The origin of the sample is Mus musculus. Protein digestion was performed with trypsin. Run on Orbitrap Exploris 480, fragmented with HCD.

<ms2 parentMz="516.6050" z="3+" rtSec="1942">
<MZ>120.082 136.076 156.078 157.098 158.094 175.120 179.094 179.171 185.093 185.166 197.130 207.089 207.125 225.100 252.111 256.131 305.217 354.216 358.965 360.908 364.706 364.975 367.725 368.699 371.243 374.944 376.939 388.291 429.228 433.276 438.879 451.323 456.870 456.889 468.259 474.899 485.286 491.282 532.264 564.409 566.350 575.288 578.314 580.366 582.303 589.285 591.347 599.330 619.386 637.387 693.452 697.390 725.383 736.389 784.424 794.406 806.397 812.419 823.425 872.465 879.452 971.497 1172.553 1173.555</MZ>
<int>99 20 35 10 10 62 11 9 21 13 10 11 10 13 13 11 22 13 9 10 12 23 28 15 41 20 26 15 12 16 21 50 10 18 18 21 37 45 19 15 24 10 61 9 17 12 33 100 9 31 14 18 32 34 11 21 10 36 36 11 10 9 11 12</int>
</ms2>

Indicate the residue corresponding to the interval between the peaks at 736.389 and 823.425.
Gap of 87.036 observed, consistent with residue mass 87.032 for serine (S).

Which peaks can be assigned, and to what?
175.120 y1 | 371.243 y3 | 485.286 y4 | 599.330 y5 | 736.389 y6 | 368.699 y6 2+ | 823.425 y7 | 1172.553 y10 | 491.282 b2 | 578.314 b3 | 725.383 b4 | 812.419 b5 | 532.264 b7 2+ | 589.285 b8 2+ | 158.094 y1-NH3 | 354.216 y3-NH3 | 468.259 y4-NH3 | 582.303 y5-NH3 | 806.397 y7-NH3 | 794.406 b5-H2O | 697.390 a4 | 784.424 a5 | 197.130 internal-PV | 207.089 internal-SH-H2O | 225.100 internal-SH | 252.111 internal-HN | 120.082 Imm-F | 305.217 cleaved tag | 1173.555 y10 M+1

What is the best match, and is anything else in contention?
#1 [TMTpro]-ADSFSHNNPVR, 99%

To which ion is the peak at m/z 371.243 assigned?
The ion at m/z 371.243 is y3, corresponding to the last 3 residues (PVR), charge 1+.

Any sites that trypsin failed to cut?
Zero.

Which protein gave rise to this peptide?
Histone-lysine N-methyltransferase KMT5B (Kmt5b, Q3U8K7), residues 117 to 127.